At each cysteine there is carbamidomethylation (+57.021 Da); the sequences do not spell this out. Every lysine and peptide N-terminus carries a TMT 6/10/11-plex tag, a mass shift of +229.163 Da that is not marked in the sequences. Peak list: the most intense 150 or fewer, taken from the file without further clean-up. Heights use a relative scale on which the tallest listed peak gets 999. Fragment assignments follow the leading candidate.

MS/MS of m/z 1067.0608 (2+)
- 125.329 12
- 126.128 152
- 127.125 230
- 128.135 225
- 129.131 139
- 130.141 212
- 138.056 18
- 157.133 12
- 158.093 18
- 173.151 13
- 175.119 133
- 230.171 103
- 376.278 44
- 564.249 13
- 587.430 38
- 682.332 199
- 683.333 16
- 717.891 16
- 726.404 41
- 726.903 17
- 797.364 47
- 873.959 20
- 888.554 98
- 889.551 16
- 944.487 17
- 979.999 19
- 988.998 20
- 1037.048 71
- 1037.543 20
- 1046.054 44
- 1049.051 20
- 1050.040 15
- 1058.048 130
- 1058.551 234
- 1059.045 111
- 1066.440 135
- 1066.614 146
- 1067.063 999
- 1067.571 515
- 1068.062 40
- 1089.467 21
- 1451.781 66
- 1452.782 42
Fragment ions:
175.119,y1 +R
682.332,y5
797.364,y6 +D
1089.467,y8 +YE
587.430,b1 +K
888.554,b4 +SVD
1451.781,b8
726.404,b8^2
944.487,b11^2 +CYL
979.999,b12^2 +A
158.093,y1-17
717.891,b8-17^2
1058.048,precursor-18^2
1058.551,precursor-17^2
1067.063,precursor^2
230.171,intact tag
126.128,reporter ion
127.125,reporter ion
128.135,reporter ion
129.131,reporter ion
130.141,reporter ion
683.333,y5 13C
726.903,b8^2 13C
889.551,b4 13C
1059.045,precursor-17^2 13C
1067.571,precursor^2 13C
1452.782,b8 13C
Ranking:
* KSVDRYEDCYLAR (prob. 99%)
Mods: only the fixed ones | Calculated monoisotopic mass: 2132.1090 Da | Precursor error: -0.9 ppm | Bonds covered: 7 of 12 | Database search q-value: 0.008 | Source protein: Serotransferrin (TF, A0ABI7XZV6) | Location: 257-269 | Organism: Felis catus | Order taken from the database: S2-D4, Y6-E7, C9-L11

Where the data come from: The sample was prepared from Felis catus. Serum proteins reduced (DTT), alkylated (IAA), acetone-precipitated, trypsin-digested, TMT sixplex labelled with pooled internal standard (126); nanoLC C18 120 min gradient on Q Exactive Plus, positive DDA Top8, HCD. Experimental condition: material: serum. Proteolytic enzyme: trypsin.